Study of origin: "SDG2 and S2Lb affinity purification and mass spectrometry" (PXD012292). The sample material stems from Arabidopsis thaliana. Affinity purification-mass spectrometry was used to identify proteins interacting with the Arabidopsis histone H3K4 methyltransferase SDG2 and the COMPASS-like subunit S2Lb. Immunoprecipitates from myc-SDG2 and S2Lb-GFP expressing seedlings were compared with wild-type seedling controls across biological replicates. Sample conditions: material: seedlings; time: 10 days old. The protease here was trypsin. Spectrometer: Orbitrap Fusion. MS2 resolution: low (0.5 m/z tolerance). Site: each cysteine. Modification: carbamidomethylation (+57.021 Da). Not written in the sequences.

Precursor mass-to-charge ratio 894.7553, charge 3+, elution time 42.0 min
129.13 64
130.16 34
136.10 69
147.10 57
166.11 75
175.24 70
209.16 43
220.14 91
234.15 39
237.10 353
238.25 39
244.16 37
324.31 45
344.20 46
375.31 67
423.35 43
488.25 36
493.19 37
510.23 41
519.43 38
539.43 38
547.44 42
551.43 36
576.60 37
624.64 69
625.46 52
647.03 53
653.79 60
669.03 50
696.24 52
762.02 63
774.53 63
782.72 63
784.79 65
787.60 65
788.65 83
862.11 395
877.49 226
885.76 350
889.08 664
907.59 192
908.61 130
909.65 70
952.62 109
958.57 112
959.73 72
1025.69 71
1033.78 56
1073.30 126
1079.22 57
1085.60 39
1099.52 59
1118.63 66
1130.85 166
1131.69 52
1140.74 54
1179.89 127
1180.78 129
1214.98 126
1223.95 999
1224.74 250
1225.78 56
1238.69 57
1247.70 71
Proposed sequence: VHSVDSERPISVEEEESGFTYASK (fairly confident)
Calculated mass: 2681.2457 Da; Share of listed intensity explained: 51%; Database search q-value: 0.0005; Organism: Arabidopsis thaliana
Ion assignments: 129.13 -> y1-H2O, 136.10 -> immonium Y, 147.10 -> y1, 209.16 -> a2, 220.14 -> b2-NH3, 234.15 -> y2, 237.10 -> b2, 324.31 -> b3, 423.35 -> b4, 653.79 -> b12^2, 862.11 -> y23^3, 889.08 -> precursor-H2O^3, 1073.30 -> y19^2, 1118.63 -> y10, 1130.85 -> y20^2, 1179.89 -> y21^2, 1214.98 -> y22-H2O^2 or y22-NH3^2, 1223.95 -> y22^2, 1247.70 -> y11